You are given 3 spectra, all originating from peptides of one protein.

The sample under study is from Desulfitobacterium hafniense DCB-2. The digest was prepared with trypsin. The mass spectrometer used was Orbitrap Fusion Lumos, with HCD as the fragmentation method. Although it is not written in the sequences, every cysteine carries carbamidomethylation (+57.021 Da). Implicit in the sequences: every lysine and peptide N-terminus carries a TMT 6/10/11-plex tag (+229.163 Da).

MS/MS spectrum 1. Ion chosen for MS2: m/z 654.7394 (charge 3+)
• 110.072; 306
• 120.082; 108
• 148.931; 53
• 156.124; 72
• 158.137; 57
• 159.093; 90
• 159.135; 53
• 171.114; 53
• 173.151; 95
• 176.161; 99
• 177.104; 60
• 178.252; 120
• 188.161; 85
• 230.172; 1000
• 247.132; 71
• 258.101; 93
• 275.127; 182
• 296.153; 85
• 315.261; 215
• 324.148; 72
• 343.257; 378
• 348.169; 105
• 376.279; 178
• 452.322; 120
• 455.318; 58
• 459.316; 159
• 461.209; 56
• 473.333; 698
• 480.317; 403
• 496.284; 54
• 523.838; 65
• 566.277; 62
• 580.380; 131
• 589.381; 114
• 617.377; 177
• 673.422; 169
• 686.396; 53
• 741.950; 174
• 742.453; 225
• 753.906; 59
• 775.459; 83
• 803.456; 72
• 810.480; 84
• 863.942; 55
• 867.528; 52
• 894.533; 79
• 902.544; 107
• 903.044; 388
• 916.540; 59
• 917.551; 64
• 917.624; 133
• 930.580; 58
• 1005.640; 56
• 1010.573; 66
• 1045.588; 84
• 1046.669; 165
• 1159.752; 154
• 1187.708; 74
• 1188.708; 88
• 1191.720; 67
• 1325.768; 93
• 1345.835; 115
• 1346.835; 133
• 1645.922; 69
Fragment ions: 230.172 tag ion, 473.333 y(2)+, 480.317 b(2)+, 343.257 b(1)+, 110.072 Imm-H, 742.453 y(8)++ M+1, 315.261 a(1)+, 275.127 internal HH, 376.279 y(1)+, 617.377 b(3)+, 741.950 y(8)++, 673.422 y(7)++, 1046.669 y(5)+, 459.316 y(4)++, 1159.752 y(6)+, 917.624 y(4)+, 1346.835 y(7)+ M+1, 580.380 y(6)++, 452.322 a(2)+, 1345.835 y(7)+, 589.381 a(3)+, 159.093 Imm-W, 296.153 internal HW-CO, 810.480 y(9)++, 1045.588 b(6)+, 775.459 a(4)+, 324.148 internal HW, 803.456 b(4)+, 247.132 internal HH-CO, 523.838 y(5)++, 917.551 b(5)+ M+1, 566.277 internal HWLE, 916.540 b(5)+, 455.318 y(2)-H2O+, 461.209 internal HHW
Assignment: LHHWLESKPK
Assignment confidence: 99%

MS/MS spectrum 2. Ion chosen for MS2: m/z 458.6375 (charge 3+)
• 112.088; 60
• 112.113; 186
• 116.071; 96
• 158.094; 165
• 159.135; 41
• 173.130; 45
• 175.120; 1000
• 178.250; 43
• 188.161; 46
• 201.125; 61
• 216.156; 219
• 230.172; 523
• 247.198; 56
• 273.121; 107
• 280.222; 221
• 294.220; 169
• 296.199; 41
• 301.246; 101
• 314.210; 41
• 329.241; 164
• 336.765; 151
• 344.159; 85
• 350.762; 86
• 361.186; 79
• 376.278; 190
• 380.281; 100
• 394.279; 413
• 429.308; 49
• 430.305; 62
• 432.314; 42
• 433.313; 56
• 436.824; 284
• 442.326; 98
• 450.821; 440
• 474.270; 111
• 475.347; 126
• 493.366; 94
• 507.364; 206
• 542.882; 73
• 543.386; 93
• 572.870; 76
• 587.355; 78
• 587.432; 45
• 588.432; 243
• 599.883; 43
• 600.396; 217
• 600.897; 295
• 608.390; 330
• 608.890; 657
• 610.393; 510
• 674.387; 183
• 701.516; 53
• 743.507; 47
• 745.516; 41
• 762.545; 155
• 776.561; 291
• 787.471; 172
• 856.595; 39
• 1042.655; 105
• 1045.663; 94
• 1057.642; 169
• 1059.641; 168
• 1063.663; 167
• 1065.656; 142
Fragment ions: 175.120 y(1)+, 230.172 tag ion, 450.821 b(4)++, 394.279 b(3)++, 600.897 b(7)++ M+1, 600.396 b(7)++, 507.364 b(5)++, 674.387 y(6)+, 787.471 y(7)+, 294.220 b(1)++, 158.094 y(1)-NH3+, 474.270 y(4)+, 273.121 y(2)-NH3+, 543.386 b(6)++ M+1, 350.762 b(2)++, 344.159 y(3)-NH3+, 361.186 y(3)+, 587.355 y(5)+, 542.882 b(6)++, 112.088 Imm-R-NH3, 587.432 b(1)+, 296.199 internal ISL-H2O, 314.210 internal ISL
Assignment: KISLIADR
Assignment confidence: 99%

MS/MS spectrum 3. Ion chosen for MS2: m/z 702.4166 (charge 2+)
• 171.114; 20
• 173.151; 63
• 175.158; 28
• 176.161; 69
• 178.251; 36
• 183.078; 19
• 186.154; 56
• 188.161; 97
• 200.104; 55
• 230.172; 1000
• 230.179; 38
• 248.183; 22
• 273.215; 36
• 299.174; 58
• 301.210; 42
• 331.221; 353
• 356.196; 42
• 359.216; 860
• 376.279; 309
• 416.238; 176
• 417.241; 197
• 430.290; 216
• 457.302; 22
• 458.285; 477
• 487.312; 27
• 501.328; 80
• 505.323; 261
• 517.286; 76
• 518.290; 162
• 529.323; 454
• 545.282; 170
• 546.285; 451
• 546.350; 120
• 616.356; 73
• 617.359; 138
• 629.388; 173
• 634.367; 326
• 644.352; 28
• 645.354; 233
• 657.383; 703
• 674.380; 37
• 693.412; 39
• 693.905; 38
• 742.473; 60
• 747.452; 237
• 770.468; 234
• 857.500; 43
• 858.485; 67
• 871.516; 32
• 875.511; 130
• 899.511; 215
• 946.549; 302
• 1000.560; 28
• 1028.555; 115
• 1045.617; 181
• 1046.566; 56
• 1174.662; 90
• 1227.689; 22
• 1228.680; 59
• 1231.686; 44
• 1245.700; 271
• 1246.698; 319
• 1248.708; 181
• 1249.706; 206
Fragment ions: 230.172 tag ion, 359.216 b(1)+, 657.383 b(4)+, 458.285 b(2)+, 529.323 b(3)+, 331.221 a(1)+, 634.367 y(3)+, 376.279 y(1)+, 946.549 y(6)+, 505.323 y(2)+, 747.452 y(4)+, 770.468 b(5)+, 430.290 a(2)+, 899.511 b(6)+, 1045.617 y(7)+, 629.388 a(4)+, 875.511 y(5)+, 1028.555 b(7)+, 501.328 a(3)+, 616.356 y(3)-H2O+, 858.485 y(5)-NH3+, 742.473 a(5)+, 299.174 internal VAQ, 200.104 internal AQ, 857.500 y(5)-H2O+, 693.412 precursor-H2O++, 693.905 precursor-NH3++, 871.516 a(6)+, 1000.560 a(7)+, 487.312 y(2)-H2O+, 171.114 internal VA
Assignment: EVAQIEEK
Assignment confidence: 99%

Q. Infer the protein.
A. Phosphoribulokinase/uridine kinase (Dhaf_3054, B8G016).

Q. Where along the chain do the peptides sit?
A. EVAQIEEK (55-62), LHHWLESKPK (63-72), KISLIADR (184-191).

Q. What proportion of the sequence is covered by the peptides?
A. 26/462 residues (6%).